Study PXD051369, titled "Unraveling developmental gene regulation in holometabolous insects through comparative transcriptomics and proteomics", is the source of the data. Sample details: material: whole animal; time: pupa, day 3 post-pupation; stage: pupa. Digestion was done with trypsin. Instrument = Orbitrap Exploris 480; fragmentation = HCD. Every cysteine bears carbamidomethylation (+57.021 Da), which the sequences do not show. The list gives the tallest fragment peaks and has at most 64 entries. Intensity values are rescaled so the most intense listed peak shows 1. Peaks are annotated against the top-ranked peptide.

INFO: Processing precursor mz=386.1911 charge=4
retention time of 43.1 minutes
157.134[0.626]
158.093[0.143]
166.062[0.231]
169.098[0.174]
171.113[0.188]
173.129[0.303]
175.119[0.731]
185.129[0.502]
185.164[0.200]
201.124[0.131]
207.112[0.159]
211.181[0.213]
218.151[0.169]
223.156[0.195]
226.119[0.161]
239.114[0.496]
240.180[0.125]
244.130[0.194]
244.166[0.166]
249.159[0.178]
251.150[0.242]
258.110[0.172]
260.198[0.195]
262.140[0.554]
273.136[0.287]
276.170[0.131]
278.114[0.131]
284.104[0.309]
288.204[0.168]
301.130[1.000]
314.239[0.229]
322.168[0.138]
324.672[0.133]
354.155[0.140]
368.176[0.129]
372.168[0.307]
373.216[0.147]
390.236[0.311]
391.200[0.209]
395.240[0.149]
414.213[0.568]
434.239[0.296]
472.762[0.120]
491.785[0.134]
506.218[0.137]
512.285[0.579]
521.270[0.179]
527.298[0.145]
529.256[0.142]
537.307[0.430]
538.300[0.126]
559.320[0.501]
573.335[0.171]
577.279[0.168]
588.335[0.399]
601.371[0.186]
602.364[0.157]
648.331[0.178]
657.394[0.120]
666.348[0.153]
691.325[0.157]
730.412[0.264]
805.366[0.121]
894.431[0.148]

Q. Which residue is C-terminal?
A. K, that is, lysine.

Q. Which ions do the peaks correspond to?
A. {"207.112": "a2", "244.130": "y2-H2O", "262.140": "y2", "324.672": "y5-H2O++", "354.155": "b3-H2O", "372.168": "b3", "390.236": "y3", "529.256": "y8++", "537.307": "y4", "577.279": "y9-NH3++", "648.331": "y5-H2O", "666.348": "y5", "894.431": "y7"}

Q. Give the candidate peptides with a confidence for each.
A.
1. AYHLYNNEFKDK	0.99

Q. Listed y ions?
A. y2, y3, y4, y5, y7 and y8.

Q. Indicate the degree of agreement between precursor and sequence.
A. Calculated m/z 386.1900 implies an error of +2.8 ppm.

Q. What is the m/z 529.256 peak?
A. For m/z 529.256, the assignment is y8++: the last 8 residues (YNNEFKDK), charge 2+.